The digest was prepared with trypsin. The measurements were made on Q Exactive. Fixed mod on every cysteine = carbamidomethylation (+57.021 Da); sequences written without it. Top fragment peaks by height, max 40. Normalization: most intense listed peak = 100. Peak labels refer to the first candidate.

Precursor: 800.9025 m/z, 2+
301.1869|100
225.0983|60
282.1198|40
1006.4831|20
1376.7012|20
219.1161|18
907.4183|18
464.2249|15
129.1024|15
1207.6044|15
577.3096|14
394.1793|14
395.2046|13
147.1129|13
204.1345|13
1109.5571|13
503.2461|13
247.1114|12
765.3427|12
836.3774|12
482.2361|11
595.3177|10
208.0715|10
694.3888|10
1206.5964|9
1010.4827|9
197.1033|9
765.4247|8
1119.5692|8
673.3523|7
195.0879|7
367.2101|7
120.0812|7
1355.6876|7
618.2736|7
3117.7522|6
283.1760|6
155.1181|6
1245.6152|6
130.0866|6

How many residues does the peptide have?
16 residues in total.

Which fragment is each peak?
147.1129,y1 +K
204.1345,y2 +G
301.1869,y3 +P
503.2461,y5 +SD
618.2736,y6 +D
765.3427,y7 +F
836.3774,y8 +A
907.4183,y9 +A
1006.4831,y10 +V
1119.5692,y11 +I
1206.5964,y12 +S
1376.7012,y14 +GL
225.0983,b2 +SH
282.1198,b3 +G
395.2046,b4 +L
482.2361,b5 +S
595.3177,b6 +I
694.3888,b7 +V
765.4247,b8 +A
129.1024,y1-H2O
130.0866,y1-NH3
283.1760,y3-H2O
464.2249,b5-H2O
577.3096,b6-H2O
197.1033,a2
367.2101,a4
195.0879,int HG
120.0812,F immonium

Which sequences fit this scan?
SHGLSIVAAFDSDPGK
Confidence: very strong

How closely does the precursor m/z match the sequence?
The error is +0.7 ppm relative to the theoretical m/z of 800.9019.

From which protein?
Redox-sensing transcriptional repressor Rex (rex, A0AAE6ISE7, Treponema phagedenis), residues 107 to 122.

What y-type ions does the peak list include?
y1, y2, y3, y5, y6, y7, y8, y9, y10, y11, y12 and y14.